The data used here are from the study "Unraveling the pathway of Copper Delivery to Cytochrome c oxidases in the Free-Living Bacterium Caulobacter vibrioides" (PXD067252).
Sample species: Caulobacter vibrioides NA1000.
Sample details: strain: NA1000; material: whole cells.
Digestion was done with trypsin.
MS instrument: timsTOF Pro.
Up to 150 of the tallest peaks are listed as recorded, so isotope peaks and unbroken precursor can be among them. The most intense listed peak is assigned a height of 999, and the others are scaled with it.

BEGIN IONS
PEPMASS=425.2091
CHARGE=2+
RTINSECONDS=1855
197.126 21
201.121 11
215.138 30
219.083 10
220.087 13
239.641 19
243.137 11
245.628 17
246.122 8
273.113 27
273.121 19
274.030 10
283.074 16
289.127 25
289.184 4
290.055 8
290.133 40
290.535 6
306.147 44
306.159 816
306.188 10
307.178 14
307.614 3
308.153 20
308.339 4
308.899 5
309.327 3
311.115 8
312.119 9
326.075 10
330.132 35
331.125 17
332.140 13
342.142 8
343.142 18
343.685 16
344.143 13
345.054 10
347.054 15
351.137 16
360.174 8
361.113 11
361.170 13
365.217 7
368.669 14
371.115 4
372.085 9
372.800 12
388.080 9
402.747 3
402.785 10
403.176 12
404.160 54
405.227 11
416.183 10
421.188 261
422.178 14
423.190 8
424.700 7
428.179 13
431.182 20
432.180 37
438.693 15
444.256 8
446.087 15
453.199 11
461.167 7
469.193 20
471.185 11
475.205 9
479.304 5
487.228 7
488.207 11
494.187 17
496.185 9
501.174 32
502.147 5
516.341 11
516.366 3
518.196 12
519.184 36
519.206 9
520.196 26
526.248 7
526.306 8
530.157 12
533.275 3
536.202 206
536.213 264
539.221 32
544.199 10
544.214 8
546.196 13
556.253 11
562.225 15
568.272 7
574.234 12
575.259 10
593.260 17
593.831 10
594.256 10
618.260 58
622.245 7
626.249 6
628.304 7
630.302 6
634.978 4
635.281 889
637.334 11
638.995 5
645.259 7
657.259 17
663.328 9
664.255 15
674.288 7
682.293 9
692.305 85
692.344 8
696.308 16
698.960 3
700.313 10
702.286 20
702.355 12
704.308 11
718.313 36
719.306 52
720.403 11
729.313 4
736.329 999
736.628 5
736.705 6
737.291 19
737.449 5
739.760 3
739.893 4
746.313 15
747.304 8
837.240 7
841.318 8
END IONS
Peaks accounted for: y2+ +MR (306.16); y3+ +D (421.19); y4+ +D (536.21); y5+ +V (635.28); y6+ +T (736.33); y6++ (368.67); b2+ +IT (215.14); y3-H2O+ (403.18); y3-NH3+ (404.16); y4-NH3+ (519.18); y5-NH3+ (618.26); y6-H2O+ (718.31); y6-NH3+ (719.31); b2-H2O+ (197.13); b5-H2O+ (526.25); int VDD (330.13); int VDDM (461.17)
Top hit: ITVDDMR - confident
Modified residues: none | Formula: C34H60N10O13S | Monoisotopic mass: 848.4062 Da | Matched intensity: 68% | Protein's organism: Caulobacter vibrioides | Stretches of unproven order: M6-R7